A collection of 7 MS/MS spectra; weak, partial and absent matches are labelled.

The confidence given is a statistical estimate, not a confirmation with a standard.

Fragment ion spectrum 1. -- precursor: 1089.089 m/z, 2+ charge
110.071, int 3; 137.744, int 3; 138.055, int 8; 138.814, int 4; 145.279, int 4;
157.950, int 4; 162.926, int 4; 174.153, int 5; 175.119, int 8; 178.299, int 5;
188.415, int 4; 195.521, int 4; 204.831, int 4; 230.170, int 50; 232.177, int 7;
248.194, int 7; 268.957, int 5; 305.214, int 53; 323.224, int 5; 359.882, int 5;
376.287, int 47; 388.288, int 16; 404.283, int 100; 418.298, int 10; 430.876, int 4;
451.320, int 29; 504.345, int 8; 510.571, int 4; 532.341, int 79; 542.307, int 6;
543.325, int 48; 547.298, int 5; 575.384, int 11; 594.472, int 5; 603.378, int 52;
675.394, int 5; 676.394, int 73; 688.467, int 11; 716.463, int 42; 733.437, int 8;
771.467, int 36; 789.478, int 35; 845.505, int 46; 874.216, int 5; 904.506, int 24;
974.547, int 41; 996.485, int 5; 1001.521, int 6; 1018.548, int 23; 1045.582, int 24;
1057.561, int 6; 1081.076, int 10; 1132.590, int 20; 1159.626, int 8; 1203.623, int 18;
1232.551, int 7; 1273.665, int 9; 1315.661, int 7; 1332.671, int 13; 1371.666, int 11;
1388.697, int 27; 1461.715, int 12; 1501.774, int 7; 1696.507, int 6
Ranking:
1. [+304.2071]-VQALEEANNDLE[-18.0106]NK[+304.2071], 90%
Chemical formula: C81[13C]14H155N21[15N]4O32
Share of listed intensity explained: 74%
From protein: Keratin, type I cytoskeletal 9 (KRT9, P35527)
Precursor neutral mass: 2176.163 Da
Peak labels: 451.32 y1 | 676.39 y3 | 789.48 y4 | 904.51 y5 | 1018.55 y6 | 1132.59 y7 | 1203.62 y8 | 1332.67 y9 | 1461.72 y10 | 404.28 b1 | 532.34 b2 | 603.38 b3 | 716.46 b4 | 845.51 b5 | 974.55 b6 | 1045.58 b7 | 1159.63 b8 | 1273.67 b9 | 1388.70 b10 | 1501.77 b11 | 771.47 y4-H2O | 1001.52 y6-NH3 | 1371.67 b10-NH3 | 376.29 a1 | 504.35 a2 | 575.38 a3 | 688.47 a4 | 305.21 cleaved tag

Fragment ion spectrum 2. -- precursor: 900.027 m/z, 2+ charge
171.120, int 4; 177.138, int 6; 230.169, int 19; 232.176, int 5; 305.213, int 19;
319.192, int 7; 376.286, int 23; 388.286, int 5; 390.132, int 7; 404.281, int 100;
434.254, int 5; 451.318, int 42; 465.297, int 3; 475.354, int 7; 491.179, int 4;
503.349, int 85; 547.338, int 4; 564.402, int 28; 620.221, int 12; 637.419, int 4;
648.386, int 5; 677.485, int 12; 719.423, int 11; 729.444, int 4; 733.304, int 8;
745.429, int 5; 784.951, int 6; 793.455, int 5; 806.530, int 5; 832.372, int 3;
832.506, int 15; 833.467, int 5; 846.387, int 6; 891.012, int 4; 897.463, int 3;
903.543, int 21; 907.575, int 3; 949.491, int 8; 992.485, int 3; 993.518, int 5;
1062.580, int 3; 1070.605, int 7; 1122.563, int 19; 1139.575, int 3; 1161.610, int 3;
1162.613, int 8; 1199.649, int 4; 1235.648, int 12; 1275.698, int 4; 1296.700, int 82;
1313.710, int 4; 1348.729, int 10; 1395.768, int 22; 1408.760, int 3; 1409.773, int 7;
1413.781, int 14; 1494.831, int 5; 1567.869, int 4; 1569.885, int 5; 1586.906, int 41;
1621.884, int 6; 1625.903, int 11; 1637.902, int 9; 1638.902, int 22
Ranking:
1. [+304.2071]-VVPEM[+31.9898]TEILK[+304.2071], 90%
Chemical formula: C68[13C]14H141N13[15N]4O24S
Share of listed intensity explained: 63%
From protein: Electron transfer flavoprotein subunit alpha, mitochondrial (Etfa, Q99LC5)
Precursor neutral mass: 1798.039 Da
Peak labels: 451.32 y1 | 564.40 y2 | 677.49 y3 | 806.53 y4 | 907.58 y5 | 1070.61 y6 | 1199.65 y7 | 1296.70 y8 | 1395.77 y9 | 404.28 b1 | 503.35 b2 | 729.44 b4 | 993.52 b6 | 1122.56 b7 | 1235.65 b8 | 1348.73 b9 | 376.29 a1 | 475.35 a2 | 891.01 precursor-H2O^2 | 390.13 int PEM[+31.9898] | 491.18 int PEM[+31.9898]T | 620.22 int PEM[+31.9898]TE | 733.30 int PEM[+31.9898]TEI | 305.21 cleaved tag

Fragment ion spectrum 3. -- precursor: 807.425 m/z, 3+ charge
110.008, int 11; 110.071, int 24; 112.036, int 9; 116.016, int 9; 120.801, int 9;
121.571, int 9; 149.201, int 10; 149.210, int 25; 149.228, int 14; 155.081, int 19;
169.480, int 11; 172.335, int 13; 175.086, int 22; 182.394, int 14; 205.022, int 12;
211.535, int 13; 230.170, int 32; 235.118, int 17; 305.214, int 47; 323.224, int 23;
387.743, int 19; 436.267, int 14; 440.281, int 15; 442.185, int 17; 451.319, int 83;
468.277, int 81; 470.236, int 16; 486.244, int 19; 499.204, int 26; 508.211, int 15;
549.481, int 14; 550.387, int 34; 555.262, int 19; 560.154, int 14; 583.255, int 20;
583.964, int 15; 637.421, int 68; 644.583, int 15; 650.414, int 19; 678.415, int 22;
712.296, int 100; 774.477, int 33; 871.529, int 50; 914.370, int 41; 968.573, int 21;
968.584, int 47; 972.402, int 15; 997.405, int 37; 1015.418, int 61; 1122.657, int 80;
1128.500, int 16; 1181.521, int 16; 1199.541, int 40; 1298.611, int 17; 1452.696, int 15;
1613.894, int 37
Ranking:
1. [+304.2071]-C[+45.9877]EEW[+15.9949]TIAVPGPPHSVK[+304.2071], 40%
Precursor neutral mass: 2419.253 Da
Peak labels: 451.32 y1 | 550.39 y2 | 637.42 y3 | 774.48 y4 | 387.74 y4^2 | 871.53 y5 | 436.27 y5^2 | 968.58 y6 | 1122.66 y8 | 583.26 b2 | 712.30 b3 | 914.37 b4 | 1015.42 b5 | 1128.50 b6 | 1199.54 b7 | 1298.61 b8 | 997.41 b5-H2O | 1181.52 b7-H2O | 555.26 a2 | 155.08 int PG | 235.12 int PH | 486.24 int PGPPH | 110.07 imm. H | 305.21 cleaved tag

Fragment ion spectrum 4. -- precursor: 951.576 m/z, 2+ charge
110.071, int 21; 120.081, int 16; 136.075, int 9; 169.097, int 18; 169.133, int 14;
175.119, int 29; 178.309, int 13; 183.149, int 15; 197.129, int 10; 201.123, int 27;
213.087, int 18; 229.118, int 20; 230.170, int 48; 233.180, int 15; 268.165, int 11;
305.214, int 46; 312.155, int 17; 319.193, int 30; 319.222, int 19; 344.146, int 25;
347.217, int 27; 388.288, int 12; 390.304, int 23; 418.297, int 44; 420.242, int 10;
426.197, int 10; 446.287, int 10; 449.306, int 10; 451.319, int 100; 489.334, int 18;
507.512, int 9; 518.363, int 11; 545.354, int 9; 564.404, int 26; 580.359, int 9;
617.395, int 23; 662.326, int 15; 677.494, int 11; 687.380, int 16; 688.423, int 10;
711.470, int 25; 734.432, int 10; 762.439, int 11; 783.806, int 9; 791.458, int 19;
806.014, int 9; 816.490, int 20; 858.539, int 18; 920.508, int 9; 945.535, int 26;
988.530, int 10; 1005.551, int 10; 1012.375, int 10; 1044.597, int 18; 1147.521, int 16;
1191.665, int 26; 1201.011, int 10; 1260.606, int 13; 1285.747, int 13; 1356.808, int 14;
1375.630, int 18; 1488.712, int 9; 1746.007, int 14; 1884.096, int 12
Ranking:
1. [+304.2071]-LAQAQEVFFLK[+304.2071], 99%
Chemical formula: C78[13C]14H146N16[15N]4O22
Share of listed intensity explained: 38%
From protein: Programmed cell death 6-interacting protein (Pdcd6ip, Q9WU78)
Precursor neutral mass: 1901.137 Da
Termini: one end was not made by the enzyme
Peak labels: 451.32 y1 | 564.40 y2 | 711.47 y3 | 858.54 y4 | 1285.75 y8 | 418.30 b1 | 489.33 b2 | 617.40 b3 | 688.42 b4 | 816.49 b5 | 945.54 b6 | 1044.60 b7 | 1191.67 b8 | 390.30 a1 | 120.08 imm. F | 305.21 cleaved tag

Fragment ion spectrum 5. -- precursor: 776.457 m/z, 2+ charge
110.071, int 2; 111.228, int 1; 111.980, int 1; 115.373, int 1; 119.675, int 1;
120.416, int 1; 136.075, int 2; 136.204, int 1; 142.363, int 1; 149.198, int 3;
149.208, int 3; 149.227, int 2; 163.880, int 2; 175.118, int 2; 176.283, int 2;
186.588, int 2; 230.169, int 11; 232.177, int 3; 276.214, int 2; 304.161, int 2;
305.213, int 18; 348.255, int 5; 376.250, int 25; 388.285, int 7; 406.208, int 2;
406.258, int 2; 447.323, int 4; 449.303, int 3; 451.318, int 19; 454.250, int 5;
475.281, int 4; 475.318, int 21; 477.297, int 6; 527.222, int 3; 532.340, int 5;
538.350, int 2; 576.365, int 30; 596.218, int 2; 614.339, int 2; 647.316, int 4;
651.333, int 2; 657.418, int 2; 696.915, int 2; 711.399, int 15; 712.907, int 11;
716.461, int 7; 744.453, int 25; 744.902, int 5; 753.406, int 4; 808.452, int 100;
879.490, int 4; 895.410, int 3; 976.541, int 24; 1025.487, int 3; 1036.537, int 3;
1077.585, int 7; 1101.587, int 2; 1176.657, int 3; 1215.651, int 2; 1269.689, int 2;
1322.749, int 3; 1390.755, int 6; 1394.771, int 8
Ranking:
1. [+304.2071]-AVTPAPPM[+31.9898]K[+304.2071], 90%
Chemical formula: C57[13C]14H120N12[15N]4O19S
Share of listed intensity explained: 68%
From protein: NADH dehydrogenase [ubiquinone] 1 alpha subcomplex subunit 7 (Ndufa7, Q9Z1P6)
Precursor neutral mass: 1550.899 Da
Peak labels: 451.32 y1 | 711.40 y3 | 808.45 y4 | 879.49 y5 | 976.54 y6 | 1077.59 y7 | 1176.66 y8 | 376.25 b1 | 475.32 b2 | 576.37 b3 | 744.45 b5 | 1101.59 b8 | 348.26 a1 | 447.32 a2 | 716.46 a5 | 305.21 cleaved tag

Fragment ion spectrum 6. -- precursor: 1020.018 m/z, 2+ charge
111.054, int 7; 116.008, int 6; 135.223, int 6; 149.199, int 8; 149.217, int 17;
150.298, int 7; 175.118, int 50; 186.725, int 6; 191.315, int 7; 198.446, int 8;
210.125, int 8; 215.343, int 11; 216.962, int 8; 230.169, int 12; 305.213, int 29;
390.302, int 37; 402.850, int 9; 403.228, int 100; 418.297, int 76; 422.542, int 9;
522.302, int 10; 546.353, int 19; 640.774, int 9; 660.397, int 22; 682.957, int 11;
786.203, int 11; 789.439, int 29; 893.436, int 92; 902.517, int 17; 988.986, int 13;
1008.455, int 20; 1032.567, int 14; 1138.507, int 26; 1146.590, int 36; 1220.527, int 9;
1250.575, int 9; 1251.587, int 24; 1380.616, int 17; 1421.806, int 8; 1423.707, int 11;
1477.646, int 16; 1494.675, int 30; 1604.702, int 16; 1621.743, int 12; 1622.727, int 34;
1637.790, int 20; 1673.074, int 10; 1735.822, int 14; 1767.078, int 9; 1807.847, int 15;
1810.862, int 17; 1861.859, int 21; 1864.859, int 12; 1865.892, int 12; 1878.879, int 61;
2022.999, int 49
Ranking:
1. [+304.2071]-LQNEIEDLM[+31.9898]VDVER, 85%
Chemical formula: C79[13C]7H144N20[15N]2O32S
Share of listed intensity explained: 47%
Precursor neutral mass: 2038.021 Da
Peak labels: 175.12 y1 | 403.23 y3 | 893.44 y7 | 1008.46 y8 | 1621.74 y13 | 418.30 b1 | 546.35 b2 | 660.40 b3 | 789.44 b4 | 902.52 b5 | 1146.59 b7 | 1604.70 y13-NH3 | 390.30 a1 | 305.21 cleaved tag

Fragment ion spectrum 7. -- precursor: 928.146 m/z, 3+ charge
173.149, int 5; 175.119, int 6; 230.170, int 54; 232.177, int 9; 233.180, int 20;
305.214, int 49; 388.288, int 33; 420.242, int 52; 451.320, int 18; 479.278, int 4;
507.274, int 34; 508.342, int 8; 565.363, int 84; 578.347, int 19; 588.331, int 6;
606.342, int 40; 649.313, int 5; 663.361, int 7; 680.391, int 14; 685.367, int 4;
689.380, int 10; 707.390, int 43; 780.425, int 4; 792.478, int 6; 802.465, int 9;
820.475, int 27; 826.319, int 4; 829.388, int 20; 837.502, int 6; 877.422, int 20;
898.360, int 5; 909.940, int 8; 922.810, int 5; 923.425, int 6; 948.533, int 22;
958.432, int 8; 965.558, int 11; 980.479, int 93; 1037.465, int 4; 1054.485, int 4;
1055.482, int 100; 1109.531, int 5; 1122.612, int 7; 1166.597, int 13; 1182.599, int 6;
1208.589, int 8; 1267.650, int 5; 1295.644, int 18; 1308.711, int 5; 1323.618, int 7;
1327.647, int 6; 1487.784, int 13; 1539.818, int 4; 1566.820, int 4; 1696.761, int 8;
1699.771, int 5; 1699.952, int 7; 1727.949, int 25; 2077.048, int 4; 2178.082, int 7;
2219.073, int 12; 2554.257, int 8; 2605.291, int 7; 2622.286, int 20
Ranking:
1. [+304.2071]-DSVTLQW[+31.9898]EK[+304.2071]PEC[+45.9877]DGGK[+304.2071], 40%
Precursor neutral mass: 2781.416 Da
Peak labels: 451.32 y1 | 508.34 y2 | 565.36 y3 | 680.39 y4 | 829.39 y5 | 958.43 y6 | 1055.48 y7 | 1487.78 y8 | 420.24 b1 | 507.27 b2 | 606.34 b3 | 707.39 b4 | 820.48 b5 | 948.53 b6 | 1166.60 b7 | 1295.64 b8 | 1727.95 b9 | 1109.53 b13^2 | 663.36 y4-NH3 | 1037.47 y7-H2O | 588.33 b3-H2O | 689.38 b4-H2O | 802.47 b5-H2O | 479.28 a2 | 578.35 a3 | 792.48 a5 | 1267.65 a8 | 1699.95 a9 | 780.43 int W[+31.9898]EK[+304.2071] | 305.21 cleaved tag

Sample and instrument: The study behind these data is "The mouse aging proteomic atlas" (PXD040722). In terms of species, the sample is from Mus musculus. Digest: trypsin. The peptides were measured on Orbitrap Fusion Lumos.